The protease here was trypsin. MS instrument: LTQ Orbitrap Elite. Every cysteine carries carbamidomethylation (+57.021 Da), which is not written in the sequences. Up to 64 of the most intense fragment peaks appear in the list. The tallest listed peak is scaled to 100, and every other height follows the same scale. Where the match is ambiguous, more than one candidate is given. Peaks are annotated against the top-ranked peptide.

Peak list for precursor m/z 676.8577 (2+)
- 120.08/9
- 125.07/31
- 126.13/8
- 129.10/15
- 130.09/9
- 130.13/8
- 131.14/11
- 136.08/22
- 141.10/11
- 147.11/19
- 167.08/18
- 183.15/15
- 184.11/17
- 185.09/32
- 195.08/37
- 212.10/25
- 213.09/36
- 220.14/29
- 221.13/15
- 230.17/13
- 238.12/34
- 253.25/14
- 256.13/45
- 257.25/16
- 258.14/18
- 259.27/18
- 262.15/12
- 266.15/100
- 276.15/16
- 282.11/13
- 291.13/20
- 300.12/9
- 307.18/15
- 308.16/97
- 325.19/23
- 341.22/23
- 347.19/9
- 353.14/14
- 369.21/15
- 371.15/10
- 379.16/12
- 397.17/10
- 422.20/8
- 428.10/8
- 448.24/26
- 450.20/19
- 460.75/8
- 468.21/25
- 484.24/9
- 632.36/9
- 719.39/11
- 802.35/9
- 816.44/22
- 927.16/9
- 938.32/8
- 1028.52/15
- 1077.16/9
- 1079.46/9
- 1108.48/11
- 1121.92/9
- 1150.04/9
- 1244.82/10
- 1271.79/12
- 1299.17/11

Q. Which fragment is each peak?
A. 147.11 (y(1) +K); 276.15 (y(2) +E); 347.19 (y(3) +A); 448.24 (y(4) +T); 632.36 (y(6) +AI); 719.39 (y(7) +S); 816.44 (y(8) +P); 1028.52 (y(10) +PD); 212.10 (b(2) +NP); 325.19 (b(3) +L); 129.10 (y(1)-18); 130.09 (y(1)-17); 258.14 (y(2)-18); 195.08 (b(2)-17); 307.18 (b(3)-18); 308.16 (b(3)-17); 184.11 (a(2)); 238.12 (internal PSA-18); 256.13 (internal PSA); 282.11 (internal DPS-18); 300.12 (internal DPS); 369.21 (internal PSAI); 371.15 (internal DPSA); 397.17 (internal PDPS); 468.21 (internal PDPSA)

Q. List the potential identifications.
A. NPLPDPSAITAEK, 99%

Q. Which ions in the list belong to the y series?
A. y1, y2, y3, y4, y6, y7, y8 and y10.

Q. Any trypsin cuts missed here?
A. None.

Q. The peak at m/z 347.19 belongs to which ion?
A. That peak, m/z 347.19, is y(3): the last 3 residues (AEK), charge 1+.